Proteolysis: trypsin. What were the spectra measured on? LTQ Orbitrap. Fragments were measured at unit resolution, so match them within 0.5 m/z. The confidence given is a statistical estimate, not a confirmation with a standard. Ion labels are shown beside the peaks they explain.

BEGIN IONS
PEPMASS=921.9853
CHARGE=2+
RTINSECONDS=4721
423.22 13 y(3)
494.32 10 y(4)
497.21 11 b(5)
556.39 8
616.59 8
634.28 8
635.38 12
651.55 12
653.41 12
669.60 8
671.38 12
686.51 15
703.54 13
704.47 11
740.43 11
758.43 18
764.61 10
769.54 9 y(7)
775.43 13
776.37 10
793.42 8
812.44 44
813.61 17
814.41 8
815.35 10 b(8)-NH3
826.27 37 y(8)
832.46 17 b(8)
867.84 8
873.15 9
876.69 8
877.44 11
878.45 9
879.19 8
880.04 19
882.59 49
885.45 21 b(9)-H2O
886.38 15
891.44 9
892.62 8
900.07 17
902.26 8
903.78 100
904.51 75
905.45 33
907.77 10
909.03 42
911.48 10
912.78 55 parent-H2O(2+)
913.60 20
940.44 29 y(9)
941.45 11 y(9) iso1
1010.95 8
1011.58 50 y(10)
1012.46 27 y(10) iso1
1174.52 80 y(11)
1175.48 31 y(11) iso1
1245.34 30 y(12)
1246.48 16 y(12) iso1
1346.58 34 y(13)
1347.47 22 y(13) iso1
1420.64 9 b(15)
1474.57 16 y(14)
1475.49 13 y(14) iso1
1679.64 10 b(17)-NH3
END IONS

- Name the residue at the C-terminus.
  That is lysine (K).

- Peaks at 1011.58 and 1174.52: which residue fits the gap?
  The gap amounts to 162.94; the matching residue is tyrosine (Y) at residue mass 163.06.

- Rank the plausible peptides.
  #1 IGVVQTAYANGSSTAYIK	firm, 99%

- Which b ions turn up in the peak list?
  b5, b8 and b15.

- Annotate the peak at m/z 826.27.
  The ion observed at m/z 826.27 is y(8). It represents the last 8 residues (GSSTAYIK), charge 1+.

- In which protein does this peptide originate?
  Phosphoacetylglucosamine mutase (PCM1, P38628), residues 346 to 363.